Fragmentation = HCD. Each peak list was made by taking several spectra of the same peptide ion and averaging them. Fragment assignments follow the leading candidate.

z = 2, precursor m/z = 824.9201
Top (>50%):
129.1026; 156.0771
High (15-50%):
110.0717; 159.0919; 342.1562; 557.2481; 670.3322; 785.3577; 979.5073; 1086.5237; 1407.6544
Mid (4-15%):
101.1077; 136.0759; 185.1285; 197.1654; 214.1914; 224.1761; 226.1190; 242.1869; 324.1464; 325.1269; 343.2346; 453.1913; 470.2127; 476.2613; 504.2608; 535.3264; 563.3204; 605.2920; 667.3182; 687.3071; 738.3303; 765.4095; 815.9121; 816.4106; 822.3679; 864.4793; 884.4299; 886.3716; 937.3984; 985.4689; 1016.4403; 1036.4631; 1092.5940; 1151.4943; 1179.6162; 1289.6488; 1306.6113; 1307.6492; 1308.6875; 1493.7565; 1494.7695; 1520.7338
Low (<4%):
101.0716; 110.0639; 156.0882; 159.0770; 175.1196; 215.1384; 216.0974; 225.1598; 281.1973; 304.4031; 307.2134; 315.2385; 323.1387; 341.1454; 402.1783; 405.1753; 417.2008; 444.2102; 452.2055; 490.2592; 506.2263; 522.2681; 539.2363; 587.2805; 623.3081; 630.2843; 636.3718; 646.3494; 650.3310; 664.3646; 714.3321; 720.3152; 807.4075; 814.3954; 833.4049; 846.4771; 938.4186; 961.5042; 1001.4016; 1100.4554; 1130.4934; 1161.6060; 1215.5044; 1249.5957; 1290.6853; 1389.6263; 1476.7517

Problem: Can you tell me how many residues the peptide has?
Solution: Residue count: 14.

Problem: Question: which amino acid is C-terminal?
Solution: H, histidine.

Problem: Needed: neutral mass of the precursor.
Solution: Multiplying (m/z − 1.00728) by 2 gives a neutral mass of 1647.826 Da.

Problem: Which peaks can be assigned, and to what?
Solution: {"y1 +H": 156.0771, "y2 +W": 342.1562, "y3 +Q": 470.2127, "y4 +S": 557.2481, "y5 +I": 670.3322, "y6 +D": 785.3577, "y7 +V": 884.4299, "y8 +T": 985.4689, "y9 +T": 1086.5237, "y10 +Y": 1249.5957, "y11 +G": 1306.6113, "y12 +T": 1407.6544, "y13 +I": 1520.7338, "b2 +KI": 242.1869, "b3 +T": 343.2346, "b5 +GY": 563.3204, "b6 +T": 664.3646, "b7 +T": 765.4095, "b8 +V": 864.4793, "b9 +D": 979.5073, "b9++": 490.2592, "b10 +I": 1092.5940, "b11 +S": 1179.6162, "b13 +QW": 1493.7565, "y2-H2O": 324.1464, "y3-H2O": 452.2055, "y3-NH3": 453.1913, "y4-H2O": 539.2363, "y12-H2O": 1389.6263, "b2-H2O": 224.1761, "b2-NH3": 225.1598, "b6-H2O": 646.3494, "b8-H2O": 846.4771, "b9-H2O": 961.5042, "b11-H2O": 1161.6060, "b13-NH3": 1476.7517, "a1": 101.1077, "a2": 214.1914, "a3": 315.2385, "a5": 535.3264, "a6": 636.3718, "parent-H2O++": 815.9121, "parent-NH3++": 816.4106, "int. TG": 159.0770, "int. IT": 215.1384, "int. SQ": 216.0974, "int. SQW": 402.1783, "int. TTVD": 417.2008, "int. DISQ": 444.2102, "imm. Q": 101.0716, "imm. H": 110.0717, "imm. Y": 136.0759, "imm. W": 159.0919, "b13 M+1": 1494.7695}

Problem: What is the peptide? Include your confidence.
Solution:
- KITGYTTVDISQWH (prob. 99%)

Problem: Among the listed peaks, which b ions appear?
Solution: b2, b3, b5, b6, b7, b8, b9, b10, b11 and b13.

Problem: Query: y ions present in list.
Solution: y1, y2, y3, y4, y5, y6, y7, y8, y9, y10, y11, y12 and y13.

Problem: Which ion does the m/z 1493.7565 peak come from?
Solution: m/z 1493.7565 represents b13, namely the first 13 residues (KITGYTTVDISQW), charge 1+.